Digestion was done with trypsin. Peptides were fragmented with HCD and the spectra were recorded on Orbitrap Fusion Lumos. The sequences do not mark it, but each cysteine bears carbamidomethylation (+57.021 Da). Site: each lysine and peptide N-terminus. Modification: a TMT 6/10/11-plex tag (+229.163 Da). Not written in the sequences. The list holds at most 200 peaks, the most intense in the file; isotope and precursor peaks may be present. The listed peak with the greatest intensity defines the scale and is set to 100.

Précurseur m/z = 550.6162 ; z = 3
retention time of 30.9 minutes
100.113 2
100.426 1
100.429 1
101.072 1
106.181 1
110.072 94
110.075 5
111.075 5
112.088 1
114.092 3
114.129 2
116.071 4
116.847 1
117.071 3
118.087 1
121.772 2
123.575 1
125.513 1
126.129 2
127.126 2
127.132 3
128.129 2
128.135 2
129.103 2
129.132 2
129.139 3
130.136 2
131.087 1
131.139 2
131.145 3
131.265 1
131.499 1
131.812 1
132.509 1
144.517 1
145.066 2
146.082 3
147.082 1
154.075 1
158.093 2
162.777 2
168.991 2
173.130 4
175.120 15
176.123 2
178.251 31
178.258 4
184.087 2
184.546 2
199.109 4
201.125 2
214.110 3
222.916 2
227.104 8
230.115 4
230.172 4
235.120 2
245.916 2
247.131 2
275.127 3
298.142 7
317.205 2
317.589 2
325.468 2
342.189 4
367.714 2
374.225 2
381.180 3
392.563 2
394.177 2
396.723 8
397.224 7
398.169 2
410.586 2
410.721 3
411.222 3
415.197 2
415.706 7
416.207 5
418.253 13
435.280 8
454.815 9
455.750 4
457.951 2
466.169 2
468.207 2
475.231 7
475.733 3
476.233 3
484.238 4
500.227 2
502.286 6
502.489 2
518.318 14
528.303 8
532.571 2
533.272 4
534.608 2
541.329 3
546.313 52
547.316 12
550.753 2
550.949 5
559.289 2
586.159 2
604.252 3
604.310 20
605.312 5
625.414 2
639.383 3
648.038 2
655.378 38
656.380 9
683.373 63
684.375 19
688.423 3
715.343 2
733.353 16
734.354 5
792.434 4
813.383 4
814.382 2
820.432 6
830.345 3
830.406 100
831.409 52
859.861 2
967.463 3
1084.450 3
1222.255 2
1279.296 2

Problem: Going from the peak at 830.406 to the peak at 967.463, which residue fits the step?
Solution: The residue mass of histidine (H) is 137.059, which matches the gap of 137.057.

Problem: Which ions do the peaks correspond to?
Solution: 101.072 immonium Q, 110.072 immonium H, 111.075 immonium H M+1, 112.088 immonium R-NH3, 126.129 reporter ion, 127.126 reporter ion, 127.132 reporter ion, 128.129 reporter ion, 128.135 reporter ion, 129.132 reporter ion, 129.139 reporter ion, 130.136 reporter ion, 131.139 reporter ion, 131.145 reporter ion, 158.093 y1-NH3, 175.120 y1, 176.123 y1 M+1, 199.109 internal PE-CO, 227.104 internal PE, 230.115 internal TQ, 230.172 cleaved tag, 235.120 internal HP, 247.131 internal HH-CO, 275.127 internal HH, 298.142 internal PEA, 317.205 b1, 342.189 b4++, 410.721 b5++, 411.222 b5++ M+1, 415.197 y3-NH3, 415.706 y7++, 416.207 y7++ M+1, 418.253 b2, 475.231 y8-H2O++, 475.733 y8-H2O++ M+1, 476.233 y8-H2O++ M+2, 484.238 y8++, 518.318 a3, 528.303 b3-H2O, 533.272 y4, 546.313 b3, 547.316 b3 M+1, 559.289 b8++, 604.310 y5, 605.312 y5 M+1, 655.378 a4, 656.380 a4 M+1, 683.373 b4, 684.375 b4 M+1, 715.343 y6-H2O, 733.353 y6, 734.354 y6 M+1, 792.434 a5, 813.383 y7-NH3, 814.382 y7-NH3 M+1, 820.432 b5, 830.406 y7, 831.409 y7 M+1, 967.463 y8

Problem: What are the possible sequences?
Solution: STQHHPEATQER
How sure: confident

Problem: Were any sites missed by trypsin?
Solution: None.

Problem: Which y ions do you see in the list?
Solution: y1, y4, y5, y6, y7 and y8.

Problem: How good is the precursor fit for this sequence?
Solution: +8.9 ppm, based on a calculated m/z of 550.6113.

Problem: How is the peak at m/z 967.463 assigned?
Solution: m/z 967.463 = y8; the last 8 residues (HPEATQER), charge 1+.